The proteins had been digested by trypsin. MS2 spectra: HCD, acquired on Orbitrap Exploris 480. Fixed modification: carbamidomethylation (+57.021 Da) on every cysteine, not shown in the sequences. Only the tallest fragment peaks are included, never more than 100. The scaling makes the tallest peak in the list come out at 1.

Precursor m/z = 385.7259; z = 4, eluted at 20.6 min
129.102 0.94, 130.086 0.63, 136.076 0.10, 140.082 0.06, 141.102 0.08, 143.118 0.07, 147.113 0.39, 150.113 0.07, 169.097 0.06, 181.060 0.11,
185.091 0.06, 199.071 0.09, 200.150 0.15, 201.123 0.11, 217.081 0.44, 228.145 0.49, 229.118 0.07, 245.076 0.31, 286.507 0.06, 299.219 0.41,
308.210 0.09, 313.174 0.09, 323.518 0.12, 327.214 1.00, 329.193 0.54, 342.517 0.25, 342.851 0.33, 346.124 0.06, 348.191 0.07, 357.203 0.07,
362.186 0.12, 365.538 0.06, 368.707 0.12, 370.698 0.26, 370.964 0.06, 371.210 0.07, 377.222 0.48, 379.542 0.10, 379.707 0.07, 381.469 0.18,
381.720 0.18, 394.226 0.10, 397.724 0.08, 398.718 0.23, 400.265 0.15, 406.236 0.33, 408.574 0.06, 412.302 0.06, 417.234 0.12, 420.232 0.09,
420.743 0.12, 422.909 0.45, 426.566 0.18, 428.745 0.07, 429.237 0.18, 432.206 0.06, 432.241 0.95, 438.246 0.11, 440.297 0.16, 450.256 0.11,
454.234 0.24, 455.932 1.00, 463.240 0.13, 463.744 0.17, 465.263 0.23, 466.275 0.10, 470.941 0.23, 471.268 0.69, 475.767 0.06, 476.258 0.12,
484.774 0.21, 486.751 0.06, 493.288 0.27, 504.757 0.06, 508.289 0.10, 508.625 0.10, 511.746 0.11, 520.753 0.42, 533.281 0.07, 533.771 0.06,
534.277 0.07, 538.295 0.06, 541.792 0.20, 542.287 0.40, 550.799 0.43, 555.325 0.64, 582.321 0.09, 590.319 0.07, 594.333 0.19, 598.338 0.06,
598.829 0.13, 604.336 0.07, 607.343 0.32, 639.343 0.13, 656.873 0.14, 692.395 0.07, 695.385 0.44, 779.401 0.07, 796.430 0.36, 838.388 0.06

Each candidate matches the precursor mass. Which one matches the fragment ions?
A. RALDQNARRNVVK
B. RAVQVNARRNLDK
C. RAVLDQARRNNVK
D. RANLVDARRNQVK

C
b and y ions matched to peaks: 7 for A, 8 for B, 15 for C and 7 for D.

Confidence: 99%
Labelled peaks:
mz,ion
147.113,y1
286.507,y7(3+)
493.288,y8(2+)
329.193,y8(3+)
550.799,y9(2+)
607.343,y10(2+)
656.873,y11(2+)
692.395,y12(2+)
228.145,b2
327.214,b3
440.297,b4
555.325,b5
394.226,b10(3+)
432.241,b11(3+)
465.263,b12(3+)
129.102,y1-H2O
130.086,y1-NH3
420.743,y7-NH3(2+)
484.774,y8-NH3(2+)
541.792,y9-H2O(2+)
542.287,y9-NH3(2+)
598.338,y10-H2O(2+)
598.829,y10-NH3(2+)
538.295,b5-NH3
368.707,b7-H2O(2+)
582.321,b10-NH3(2+)
639.343,b11-NH3(2+)
200.150,a2
299.219,a3
412.302,a4
381.469,precursor-NH3(4+)
201.123,int. LD-CO
229.118,int. LD
381.720,precursor-NH3(4+) 13C